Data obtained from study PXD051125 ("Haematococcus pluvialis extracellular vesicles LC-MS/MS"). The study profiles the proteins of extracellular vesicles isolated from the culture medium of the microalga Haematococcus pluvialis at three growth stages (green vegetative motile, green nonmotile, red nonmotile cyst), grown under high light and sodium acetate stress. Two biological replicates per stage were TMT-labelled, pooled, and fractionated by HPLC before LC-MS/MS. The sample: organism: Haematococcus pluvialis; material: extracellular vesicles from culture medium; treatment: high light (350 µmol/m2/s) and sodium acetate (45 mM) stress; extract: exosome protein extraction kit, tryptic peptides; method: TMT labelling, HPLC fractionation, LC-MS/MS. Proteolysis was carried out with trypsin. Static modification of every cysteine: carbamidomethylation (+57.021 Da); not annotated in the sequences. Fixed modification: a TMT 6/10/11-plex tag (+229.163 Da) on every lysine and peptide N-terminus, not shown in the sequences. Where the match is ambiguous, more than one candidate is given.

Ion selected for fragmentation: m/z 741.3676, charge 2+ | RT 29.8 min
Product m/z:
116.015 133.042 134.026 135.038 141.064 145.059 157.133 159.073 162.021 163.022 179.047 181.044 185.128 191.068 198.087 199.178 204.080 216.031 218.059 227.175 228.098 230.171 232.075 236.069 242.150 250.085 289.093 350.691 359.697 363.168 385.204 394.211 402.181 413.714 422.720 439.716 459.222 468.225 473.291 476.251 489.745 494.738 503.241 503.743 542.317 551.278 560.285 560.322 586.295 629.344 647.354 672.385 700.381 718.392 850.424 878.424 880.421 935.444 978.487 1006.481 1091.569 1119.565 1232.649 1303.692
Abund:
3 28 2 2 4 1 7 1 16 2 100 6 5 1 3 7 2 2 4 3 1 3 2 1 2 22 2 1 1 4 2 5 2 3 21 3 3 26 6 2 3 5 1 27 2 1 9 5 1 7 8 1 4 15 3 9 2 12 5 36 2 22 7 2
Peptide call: AATSSACGALIAC - 99%
Precursor error: -0.7 ppm
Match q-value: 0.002
Neutral mass: 1480.721 Da
Cleavage: one end was not made by the enzyme
Residues the ladder does not order: A1-T3
Peak annotations:
* 179.047 = y1
* 1006.481 = b9
* 133.042 = C(cam) immonium
* 1119.565 = b10
* 250.085 = y2
* 718.392 = b6
* 935.444 = b8
* 878.424 = b7
* 647.354 = b5
* 157.133 = int AL-CO
* 629.344 = b5-H2O
* 199.178 = int LI-CO
* 1232.649 = b11
* 473.291 = b3
* 185.128 = int AL
* 560.322 = b4
* 978.487 = a9
* 700.381 = b6-H2O
* 218.059 = int CG
* 363.168 = y3
* 850.424 = a7
* 230.171 = cleaved tag
* 227.175 = int LI
* 232.075 = y2-H2O
* 542.317 = b4-H2O
* 1091.569 = a10
* 476.251 = y4
* 1303.692 = b12
* 402.181 = int CGAL
* 242.150 = int GAL